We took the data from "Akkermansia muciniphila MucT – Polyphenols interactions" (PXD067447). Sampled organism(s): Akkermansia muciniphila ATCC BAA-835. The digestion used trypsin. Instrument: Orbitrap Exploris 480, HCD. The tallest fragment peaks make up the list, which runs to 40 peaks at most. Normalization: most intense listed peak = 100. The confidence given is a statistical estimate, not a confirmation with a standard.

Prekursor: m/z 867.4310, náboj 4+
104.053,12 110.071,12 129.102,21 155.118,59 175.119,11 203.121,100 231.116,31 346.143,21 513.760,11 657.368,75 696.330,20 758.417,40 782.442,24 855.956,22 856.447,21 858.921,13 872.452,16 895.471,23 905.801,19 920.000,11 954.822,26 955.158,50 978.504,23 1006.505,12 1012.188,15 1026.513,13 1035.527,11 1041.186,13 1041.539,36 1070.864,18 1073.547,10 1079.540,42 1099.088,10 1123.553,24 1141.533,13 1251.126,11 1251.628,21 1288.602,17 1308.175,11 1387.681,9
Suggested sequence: VMDSTAFTLC[+71.0371]MDNKKPIIVFDMHTPGNITR
Confidence: fair, 70%
Fragment ions:
* 104.05 = imm. M
* 110.07 = imm. H
* 175.12 = y1
* 203.12 = a2
* 231.12 = b2
* 346.14 = b3
* 513.76 = y9++
* 657.37 = y6
* 758.42 = y7
* 855.96 = y15++
* 895.47 = y8
* 905.80 = y23+++
* 920.00 = y16++
* 954.82 = y24+++
* 955.16 = y24+++ 13C
* 978.50 = y25+++
* 1012.19 = y26+++
* 1026.51 = y9
* 1041.19 = y27+++
* 1079.54 = y28+++
* 1141.53 = y10
* 1251.13 = y21++
* 1251.63 = y21++ 13C
* 1288.60 = y11
* 1387.68 = y12